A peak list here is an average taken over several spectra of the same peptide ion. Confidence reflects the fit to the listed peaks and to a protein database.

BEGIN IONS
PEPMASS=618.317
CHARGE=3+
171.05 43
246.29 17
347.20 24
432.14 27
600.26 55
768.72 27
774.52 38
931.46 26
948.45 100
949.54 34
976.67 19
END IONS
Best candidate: AVFNPSFNALATAMATAR
Posterior probability: 90%
Elemental formula: C82H129N23O24S | Matched intensity: 77% | Bonds covered: 7 of 17 | Protein: Glucans biosynthesis glucosyltransferase H (mdoH, P62517) | Location: 750-767 | Organism: Escherichia coli | Order not fixed by the main ion series: A1-V2, P5-N8, L10-A15, A17-R18
Labelled peaks:
ion	m/z
b2	171.05
y2	246.29
y3	347.20
b4	432.14
y15++	768.72
b9-NH3	931.46
b9	948.45
b9 isotope	949.54
y10	976.67

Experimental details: Taxonomy: Escherichia coli. Fragmentation | HCD. Fragments were measured at unit resolution, so match them within 0.5 m/z.